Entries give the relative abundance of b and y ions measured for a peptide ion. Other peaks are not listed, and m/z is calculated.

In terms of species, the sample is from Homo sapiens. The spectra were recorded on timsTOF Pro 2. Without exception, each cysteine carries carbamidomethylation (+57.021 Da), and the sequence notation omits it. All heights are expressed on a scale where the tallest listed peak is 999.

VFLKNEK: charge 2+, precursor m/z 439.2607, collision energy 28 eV
BEGIN PEAKS
247.1441 <304> b2
276.1554 <175> y2
390.1983 <348> y3
518.2933 <497> y4
602.3661 <193> b5
631.3774 <999> y5
731.4086 <61> b6
778.4457 <973> y6
END PEAKS

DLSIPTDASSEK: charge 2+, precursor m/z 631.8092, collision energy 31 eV
BEGIN PEAKS
229.1183 <78> b2
316.1503 <364> b3
363.1874 <51> y3
429.2344 <10> b4
450.2195 <54> y4
521.2566 <111> y5
636.2835 <68> y6
737.3312 <86> y7
813.3989 <46> b8
834.3840 <999> y8
947.4680 <64> y9
1034.5000 <173> y10
1116.5055 <48> b11
END PEAKS

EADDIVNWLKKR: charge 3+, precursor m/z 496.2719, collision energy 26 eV
BEGIN PEAKS
365.7398 <338> y5++
422.7612 <261> y6++
431.3089 <150> y3
472.2954 <999> y7++
528.8375 <410> y8++
544.3929 <652> y4
586.3510 <309> y9++
643.2933 <227> b6
643.8644 <348> y10++
679.3830 <290> y11++
730.4722 <376> y5
844.5152 <174> y6
943.5836 <63> y7
END PEAKS

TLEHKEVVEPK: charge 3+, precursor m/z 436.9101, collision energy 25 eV
BEGIN PEAKS
241.1239 <434> b4++
244.1656 <389> y2
373.2082 <285> y3
414.7449 <258> y7++
468.7611 <294> b8++
472.2766 <199> y4
481.2405 <258> b4
483.2744 <520> y8++
533.2824 <303> b9++
547.7957 <999> y9++
571.3450 <366> y5
581.8088 <457> b10++
604.3377 <682> y10++
609.3355 <208> b5
700.3876 <560> y6
738.3781 <226> b6
828.4825 <244> y7
837.4465 <59> b7
936.5149 <45> b8
965.5414 <90> y8
1065.5575 <99> b9
END PEAKS

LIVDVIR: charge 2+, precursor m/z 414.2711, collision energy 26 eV
BEGIN PEAKS
288.2030 <171> y2
387.2714 <190> y3
441.2708 <192> b4
502.2984 <401> y4
601.3668 <999> y5
714.4509 <607> y6
END PEAKS

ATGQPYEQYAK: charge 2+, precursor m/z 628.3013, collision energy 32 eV
BEGIN PEAKS
358.1721 <323> b4
381.2133 <313> y3
455.2249 <69> b5
509.2718 <204> y4
618.2882 <119> b6
638.3144 <257> y5
801.3777 <89> y6
898.4305 <999> y7
1026.4891 <69> y8
1038.4528 <33> b9
1083.5105 <162> y9
1109.4899 <33> b10
1184.5582 <181> y10
END PEAKS

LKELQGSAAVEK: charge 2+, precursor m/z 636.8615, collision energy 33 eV
BEGIN PEAKS
276.1554 <566> y2
371.2289 <806> b3
375.2238 <759> y3
484.3130 <541> b4
517.2980 <782> y5
604.3301 <795> y6
612.3715 <481> b5
661.3515 <590> y7
669.3930 <457> b6
756.4250 <554> b7
789.4101 <457> y8
827.4622 <541> b8
898.4993 <397> b9
902.4942 <795> y9
997.5677 <530> b10
1031.5367 <999> y10
1126.6102 <626> b11
END PEAKS

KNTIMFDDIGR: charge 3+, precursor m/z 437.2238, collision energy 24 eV
BEGIN PEAKS
243.1452 <486> b2
344.1928 <339> b3
345.2245 <45> y3
427.1973 <303> y7++
457.2769 <401> b4
460.2514 <999> y4
534.2631 <616> y9++
575.2784 <468> y5
588.3174 <196> b5
722.3468 <589> y6
735.3858 <49> b6
853.3873 <183> y7
965.4397 <272> b8
966.4713 <49> y8
END PEAKS

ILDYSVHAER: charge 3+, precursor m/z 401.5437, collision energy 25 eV
BEGIN PEAKS
227.1754 <321> b2
349.6826 <345> y6++
375.1987 <428> y3
488.7278 <755> y8++
512.2576 <999> y4
545.2698 <363> y9++
611.3260 <208> y5
698.3580 <309> y6
861.4213 <137> y7
976.4483 <339> y8
END PEAKS

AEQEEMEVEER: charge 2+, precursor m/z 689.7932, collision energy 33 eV
BEGIN PEAKS
201.0870 <432> b2
304.1616 <279> y2
329.1456 <664> b3
433.2041 <302> y3
458.1881 <780> b4
532.2725 <641> y4
587.2308 <469> b5
661.3151 <999> y5
718.2712 <595> b6
792.3557 <994> y6
847.3138 <339> b7
921.3982 <492> y7
946.3823 <344> b8
1050.4408 <46> y8
1075.4248 <56> b9
1178.4994 <163> y9
END PEAKS

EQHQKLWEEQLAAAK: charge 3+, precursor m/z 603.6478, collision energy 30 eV
BEGIN PEAKS
258.1085 <589> b2
360.2242 <633> y4
382.7061 <482> b6++
395.1674 <999> b3
473.3082 <464> y5
523.2693 <678> y9++
540.2671 <277> b8++
579.8113 <642> y10++
601.3668 <223> y6
604.7884 <580> b9++
643.8588 <464> y11++
651.3209 <482> b5
668.8177 <705> b10++
707.8881 <776> y12++
725.3597 <740> b11++
730.4094 <847> y7
760.8782 <616> b12++
764.4050 <687> b6
776.4175 <606> y13++
796.3968 <366> b13++
831.9153 <205> b14++
859.4520 <214> y8
1045.5312 <107> y9
1079.5269 <535> b8
1158.6154 <589> y10
END PEAKS

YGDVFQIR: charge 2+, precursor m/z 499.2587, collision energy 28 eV
BEGIN PEAKS
221.0921 <265> b2
336.1190 <734> b3
416.2616 <285> y3
435.1874 <310> b4
563.3300 <794> y4
662.3984 <999> y5
777.4254 <664> y6
823.3985 <230> b7
834.4468 <709> y7
END PEAKS

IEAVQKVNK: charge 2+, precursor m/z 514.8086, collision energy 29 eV
BEGIN PEAKS
243.1339 <324> b2
261.1557 <215> y2
314.1711 <350> b3
360.2242 <140> y3
413.2395 <228> b4
488.3191 <162> y4
616.3777 <456> y5
715.4461 <175> y6
768.4614 <202> b7
786.4832 <999> y7
882.5043 <118> b8
915.5258 <206> y8
END PEAKS

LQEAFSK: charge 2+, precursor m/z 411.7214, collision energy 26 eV
BEGIN PEAKS
234.1448 <205> y2
242.1499 <236> b2
371.1925 <270> b3
381.2133 <527> y3
452.2504 <144> y4
581.2930 <999> y5
709.3515 <609> y6
END PEAKS